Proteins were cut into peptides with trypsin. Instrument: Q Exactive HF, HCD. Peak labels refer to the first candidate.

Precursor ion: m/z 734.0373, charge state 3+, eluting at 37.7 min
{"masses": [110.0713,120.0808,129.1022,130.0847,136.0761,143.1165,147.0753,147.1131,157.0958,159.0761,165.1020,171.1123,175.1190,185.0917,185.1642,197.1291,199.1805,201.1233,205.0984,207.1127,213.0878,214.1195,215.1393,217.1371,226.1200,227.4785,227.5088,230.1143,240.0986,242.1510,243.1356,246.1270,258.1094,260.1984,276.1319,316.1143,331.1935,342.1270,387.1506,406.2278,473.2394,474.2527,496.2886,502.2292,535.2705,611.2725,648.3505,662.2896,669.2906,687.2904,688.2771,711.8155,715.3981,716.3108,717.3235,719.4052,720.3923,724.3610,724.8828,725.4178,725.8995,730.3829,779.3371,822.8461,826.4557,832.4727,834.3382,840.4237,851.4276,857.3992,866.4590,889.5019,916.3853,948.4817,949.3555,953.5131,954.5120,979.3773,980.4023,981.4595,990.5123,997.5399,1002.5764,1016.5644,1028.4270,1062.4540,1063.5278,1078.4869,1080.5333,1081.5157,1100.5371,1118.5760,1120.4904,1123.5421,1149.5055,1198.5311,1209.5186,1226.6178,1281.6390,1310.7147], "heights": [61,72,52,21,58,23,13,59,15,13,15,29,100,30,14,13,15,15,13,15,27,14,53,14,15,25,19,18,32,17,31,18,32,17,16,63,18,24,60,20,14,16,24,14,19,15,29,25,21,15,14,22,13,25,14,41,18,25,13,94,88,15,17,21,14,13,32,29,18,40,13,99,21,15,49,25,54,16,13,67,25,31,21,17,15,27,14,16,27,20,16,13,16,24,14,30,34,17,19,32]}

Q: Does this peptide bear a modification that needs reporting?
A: No modifications to list.

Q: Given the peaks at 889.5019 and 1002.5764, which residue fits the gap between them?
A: It works out to 113.0745, which fits leucine or isoleucine (L/I) (residue mass 113.0841).

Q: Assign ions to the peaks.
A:
y1 +K: 147.1131
y4 +ATS: 406.2278
y5 +E: 535.2705
y6 +L: 648.3505
y7 +A: 719.4052
y8 +I: 832.4727
y9 +G: 889.5019
y10 +I: 1002.5764
b2 +AV: 171.1123
b8: 857.3992
b11 +PDE: 1198.5311
y1-H2O: 129.1022
y1-NH3: 130.0847
b7-H2O: 724.3610
a2: 143.1165

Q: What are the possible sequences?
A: AVKEEGQDPDEIGIALEATSK
Est. probability: 99%